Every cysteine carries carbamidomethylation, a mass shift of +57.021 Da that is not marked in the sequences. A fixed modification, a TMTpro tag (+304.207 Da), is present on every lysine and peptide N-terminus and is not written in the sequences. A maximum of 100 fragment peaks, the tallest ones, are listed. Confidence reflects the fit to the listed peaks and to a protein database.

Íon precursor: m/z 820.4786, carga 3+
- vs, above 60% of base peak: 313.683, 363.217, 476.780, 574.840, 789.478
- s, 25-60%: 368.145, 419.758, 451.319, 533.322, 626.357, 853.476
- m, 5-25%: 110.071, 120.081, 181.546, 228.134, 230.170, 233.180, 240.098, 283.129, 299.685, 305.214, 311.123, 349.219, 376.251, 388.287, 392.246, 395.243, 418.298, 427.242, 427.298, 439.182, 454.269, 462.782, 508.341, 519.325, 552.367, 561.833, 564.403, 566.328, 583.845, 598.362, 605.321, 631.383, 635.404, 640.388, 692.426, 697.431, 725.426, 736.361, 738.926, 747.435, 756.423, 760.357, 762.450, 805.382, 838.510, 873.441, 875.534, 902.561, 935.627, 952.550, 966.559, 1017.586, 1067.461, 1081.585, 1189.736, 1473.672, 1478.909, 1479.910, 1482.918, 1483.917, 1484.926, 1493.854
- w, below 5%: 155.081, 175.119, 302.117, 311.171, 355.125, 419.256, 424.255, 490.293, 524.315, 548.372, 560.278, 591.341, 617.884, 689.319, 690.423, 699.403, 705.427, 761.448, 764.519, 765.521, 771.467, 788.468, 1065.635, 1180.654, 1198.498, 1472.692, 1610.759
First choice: SPHVLNLTLVDLPGM(ox)TK
How sure: 0.99
Other possibilities: nothing close
Modifications: oxidation on M15
Calculated mass: 2458.4115 Da
Matched intensity: 68%
Bonds covered: 15 of 16
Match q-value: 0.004
Protein match: Dynamin-1 (Dnm1, P39053)
Measured neutral mass: 2458.414 Da
Stretches of unproven order: P2-H3
Labelled peaks: 451.319 = y1; 552.367 = y2; 699.403 = y3; 756.423 = y4; 853.476 = y5; 427.242 = y5²⁺; 966.559 = y6; 1081.585 = y7; 1180.654 = y8; 392.246 = b1; 626.357 = b3; 313.683 = b3²⁺; 725.426 = b4; 363.217 = b4²⁺; 838.510 = b5; 419.758 = b5²⁺; 952.550 = b6; 476.780 = b6²⁺; 1065.635 = b7; 533.322 = b7²⁺; 583.845 = b8²⁺; 640.388 = b9²⁺; 1493.854 = b11; 747.435 = b11²⁺; 635.404 = y3-CH4SO; 692.426 = y4-CH4SO; 789.478 = y5-CH4SO; 395.243 = y5-CH4SO²⁺; 902.561 = y6-CH4SO; 1017.586 = y7-CH4SO; 524.315 = b7-H2O²⁺; 574.840 = b8-H2O²⁺; 631.383 = b9-H2O²⁺; 738.926 = b11-NH3²⁺; 598.362 = a3; 697.431 = a4; 155.081 = int. PG; 228.134 = int. LN; 302.117 = int. PGM(ox); 110.071 = imm. H; 305.214 = tag ion

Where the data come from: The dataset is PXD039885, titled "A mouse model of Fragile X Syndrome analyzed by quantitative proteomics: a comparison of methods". The biological material was derived from Mus musculus. Recorded for this sample: material: cerebellum; tmt mix: wild type and Fmr1 knockout. The protease used was trypsin. Instrument: Orbitrap Eclipse; fragmentation: HCD.